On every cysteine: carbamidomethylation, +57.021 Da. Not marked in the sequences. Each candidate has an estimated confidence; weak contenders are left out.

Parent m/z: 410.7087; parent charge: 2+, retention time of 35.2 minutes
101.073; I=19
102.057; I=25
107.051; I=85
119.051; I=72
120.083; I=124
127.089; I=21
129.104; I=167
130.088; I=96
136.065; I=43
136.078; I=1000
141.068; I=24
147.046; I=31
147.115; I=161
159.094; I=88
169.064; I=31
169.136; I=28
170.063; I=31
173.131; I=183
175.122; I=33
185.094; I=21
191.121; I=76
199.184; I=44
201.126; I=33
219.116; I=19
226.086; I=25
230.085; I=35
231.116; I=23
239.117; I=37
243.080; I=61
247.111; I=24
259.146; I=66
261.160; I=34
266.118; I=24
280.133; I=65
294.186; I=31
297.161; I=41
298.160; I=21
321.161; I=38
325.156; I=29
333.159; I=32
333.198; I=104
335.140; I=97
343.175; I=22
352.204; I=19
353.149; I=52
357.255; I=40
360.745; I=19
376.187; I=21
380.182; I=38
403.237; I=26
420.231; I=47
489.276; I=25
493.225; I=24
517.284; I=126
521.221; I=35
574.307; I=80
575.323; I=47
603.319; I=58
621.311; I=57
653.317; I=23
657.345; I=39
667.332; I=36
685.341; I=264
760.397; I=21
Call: YT(-18.01)GPSWK - 0.90
Modified residues: dehydration on T2
Formula: C40H53N9O10
Error: +13.8 ppm
Share of listed intensity explained: 48%
Backbone bonds with an ion: 6 of 6
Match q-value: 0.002
Order not shown by the fragments: none
Peak identities: y1 +K = 147.115 | y2 +W = 333.198 | y3 +S = 420.231 | y4 +P = 517.284 | y4 2+ = 259.146 | y5 +G = 574.307 | y6 +T(-18.01) = 657.345 | b2 +YT(-18.01) = 247.111 | y1-H2O = 129.104 | y1-NH3 = 130.088 | a2 = 219.116 | int T(-18.01)G = 141.068 | int PS = 185.094 | int T(-18.01)GPS = 325.156 | imm(Y) = 136.078 | imm(W) = 159.094

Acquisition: The sample: material: bacterial cells; medium: meat simulation medium; time: exponential growth phase. The proteins were cleaved with trypsin. Precursors were fragmented using HCD; instrument: Q Exactive HF-X.